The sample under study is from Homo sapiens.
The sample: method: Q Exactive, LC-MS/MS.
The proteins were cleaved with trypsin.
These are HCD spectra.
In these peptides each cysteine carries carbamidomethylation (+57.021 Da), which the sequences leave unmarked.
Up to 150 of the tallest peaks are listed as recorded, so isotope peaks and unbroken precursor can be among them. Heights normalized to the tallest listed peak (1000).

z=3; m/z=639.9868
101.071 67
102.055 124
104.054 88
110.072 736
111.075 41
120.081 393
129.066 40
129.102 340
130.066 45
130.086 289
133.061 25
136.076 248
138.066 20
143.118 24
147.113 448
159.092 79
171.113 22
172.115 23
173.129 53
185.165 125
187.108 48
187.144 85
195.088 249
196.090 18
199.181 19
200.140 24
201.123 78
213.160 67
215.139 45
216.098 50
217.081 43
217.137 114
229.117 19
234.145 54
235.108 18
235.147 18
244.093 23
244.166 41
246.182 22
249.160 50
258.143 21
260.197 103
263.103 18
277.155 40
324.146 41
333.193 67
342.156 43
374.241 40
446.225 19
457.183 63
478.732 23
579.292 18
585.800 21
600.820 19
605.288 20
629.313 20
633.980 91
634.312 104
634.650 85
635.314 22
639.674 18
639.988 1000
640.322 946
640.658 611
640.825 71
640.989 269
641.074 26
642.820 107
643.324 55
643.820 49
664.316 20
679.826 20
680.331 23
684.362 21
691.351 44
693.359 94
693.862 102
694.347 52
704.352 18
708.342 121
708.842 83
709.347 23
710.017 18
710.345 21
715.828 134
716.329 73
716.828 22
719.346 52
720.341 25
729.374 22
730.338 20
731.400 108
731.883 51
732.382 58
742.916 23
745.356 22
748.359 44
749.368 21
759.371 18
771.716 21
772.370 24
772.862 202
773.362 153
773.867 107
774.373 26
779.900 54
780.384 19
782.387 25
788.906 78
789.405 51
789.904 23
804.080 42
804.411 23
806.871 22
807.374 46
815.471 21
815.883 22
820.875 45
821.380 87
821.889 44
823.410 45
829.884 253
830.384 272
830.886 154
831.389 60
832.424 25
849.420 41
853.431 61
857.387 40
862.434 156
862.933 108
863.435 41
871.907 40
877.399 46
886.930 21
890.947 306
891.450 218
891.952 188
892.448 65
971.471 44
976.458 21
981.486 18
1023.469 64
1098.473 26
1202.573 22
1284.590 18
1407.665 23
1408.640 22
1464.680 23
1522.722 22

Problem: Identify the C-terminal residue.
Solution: Lysine, K.

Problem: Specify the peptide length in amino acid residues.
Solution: Residues: 17.

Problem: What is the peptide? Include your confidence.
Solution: HGFDTLERLTGGMENIK
How sure: 99%

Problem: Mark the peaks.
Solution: y1 147.113 | y2 260.197 | y3 374.241 | y6 691.351 | y7 748.359 | y8 849.420 | y14^2+ 788.906 | y15^2+ 862.434 | y16^2+ 890.947 | b2 195.088 | b3 342.156 | b4 457.183 | b8^2+ 478.732 | b10^2+ 585.800 | b12^2+ 642.820 | b13^2+ 708.342 | b14^2+ 772.862 | b15^2+ 829.884 | y1-18 129.102 | y1-17 130.086 | y14-18^2+ 779.900 | y14-17^2+ 780.384 | y15-18^2+ 853.431 | b3-18 324.146 | b15-18^2+ 820.875 | b15-17^2+ 821.380 | parent-18^3+ 633.980 | parent^3+ 639.988 | internal TL-28 187.144 | internal TL 215.139 | internal TGG 216.098 | internal DT 217.081 | internal FD-28 235.108 | internal EN 244.093 | internal FD 263.103 | immonium E 102.055 | immonium M 104.054 | immonium H 110.072 | immonium F 120.081 | immonium H isotope 111.075 | b2 isotope 196.090 | parent-18^3+ isotope 634.312 | parent-18^3+ 2nd isotope 634.650 | parent^3+ isotope 640.322 | parent^3+ 2nd isotope 640.658 | parent^3+ 3rd isotope 640.989 | b12^2+ isotope 643.324 | b12^2+ 2nd isotope 643.820 | b13^2+ isotope 708.842 | b13^2+ 2nd isotope 709.347 | y7 isotope 749.368 | b14^2+ isotope 773.362 | b14^2+ 2nd isotope 773.867 | b14^2+ 3rd isotope 774.373 | y14^2+ isotope 789.405 | y14^2+ 2nd isotope 789.904 | b15^2+ isotope 830.384 | b15^2+ 2nd isotope 830.886 | b15^2+ 3rd isotope 831.389 | y15^2+ isotope 862.933 | y15^2+ 2nd isotope 863.435 | y16^2+ isotope 891.450 | y16^2+ 2nd isotope 891.952 | y16^2+ 3rd isotope 892.448

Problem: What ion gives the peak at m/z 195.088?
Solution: m/z 195.088 represents b2, namely the first 2 residues (HG), charge 1+.

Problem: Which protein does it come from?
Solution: Molybdenum cofactor sulfurase (MOCOS, Q96EN8), residues 330 to 346.